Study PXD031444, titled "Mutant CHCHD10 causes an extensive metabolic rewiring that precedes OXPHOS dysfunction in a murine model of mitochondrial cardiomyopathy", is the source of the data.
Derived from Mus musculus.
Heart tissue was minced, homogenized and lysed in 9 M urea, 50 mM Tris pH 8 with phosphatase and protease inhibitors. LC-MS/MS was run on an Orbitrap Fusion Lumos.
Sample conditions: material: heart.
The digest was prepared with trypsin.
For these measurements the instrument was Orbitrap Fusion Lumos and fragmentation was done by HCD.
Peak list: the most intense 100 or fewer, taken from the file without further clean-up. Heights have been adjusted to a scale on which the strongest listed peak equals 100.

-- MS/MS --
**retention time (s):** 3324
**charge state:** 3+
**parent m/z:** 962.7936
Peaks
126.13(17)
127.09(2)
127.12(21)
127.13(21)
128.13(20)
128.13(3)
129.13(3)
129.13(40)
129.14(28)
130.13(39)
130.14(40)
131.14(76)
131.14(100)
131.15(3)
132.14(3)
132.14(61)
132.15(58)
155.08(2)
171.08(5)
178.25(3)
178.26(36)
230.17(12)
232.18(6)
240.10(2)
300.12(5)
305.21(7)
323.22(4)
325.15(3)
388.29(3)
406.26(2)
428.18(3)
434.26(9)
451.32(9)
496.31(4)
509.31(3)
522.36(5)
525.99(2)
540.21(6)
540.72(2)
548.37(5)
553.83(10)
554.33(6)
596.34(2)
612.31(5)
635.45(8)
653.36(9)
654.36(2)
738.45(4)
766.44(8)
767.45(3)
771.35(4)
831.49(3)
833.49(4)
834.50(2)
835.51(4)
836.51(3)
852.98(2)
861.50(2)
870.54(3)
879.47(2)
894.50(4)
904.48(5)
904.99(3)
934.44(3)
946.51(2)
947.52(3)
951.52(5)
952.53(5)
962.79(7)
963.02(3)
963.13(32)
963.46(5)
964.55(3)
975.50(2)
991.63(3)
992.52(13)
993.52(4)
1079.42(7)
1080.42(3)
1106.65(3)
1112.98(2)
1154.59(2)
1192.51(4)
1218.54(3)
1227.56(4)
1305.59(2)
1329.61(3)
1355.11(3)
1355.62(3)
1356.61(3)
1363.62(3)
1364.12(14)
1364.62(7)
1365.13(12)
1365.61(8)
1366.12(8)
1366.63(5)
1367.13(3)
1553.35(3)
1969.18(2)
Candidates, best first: {"[TMTpro]-EC[Carbamidomethyl]C[Carbamidomethyl]H[Oxidation]GDLLEC[Carbamidomethyl]ADDRAELAK[TMTpro]": 0.70}
Fragment ions: 451.32 is y1, 522.36 is y2, 635.45 is y3, 835.51 is y5, 991.63 is y6, 496.31 is y6++, 1106.65 is y7, 553.83 is y7++, 904.48 is y13++, 434.26 is b1, 1079.42 is b6, 540.21 is b6++, 1192.51 is b7, 1305.59 is b8, 1218.54 is b18++, 406.26 is a1, 962.79 is precursor+++, 305.21 is intact tag, 126.13 is reporter ion, 127.12 is reporter ion, 127.13 is reporter ion, 128.13 is reporter ion, 128.13 is reporter ion, 129.13 is reporter ion, 129.13 is reporter ion, 129.14 is reporter ion, 130.13 is reporter ion, 130.14 is reporter ion, 131.14 is reporter ion, 131.14 is reporter ion, 131.15 is reporter ion, 132.14 is reporter ion, 132.14 is reporter ion, 132.15 is reporter ion, 540.72 is b6++ M+1, 554.33 is y7++ M+1, 836.51 is y5 M+1, 904.99 is y13++ M+1, 1080.42 is b6 M+1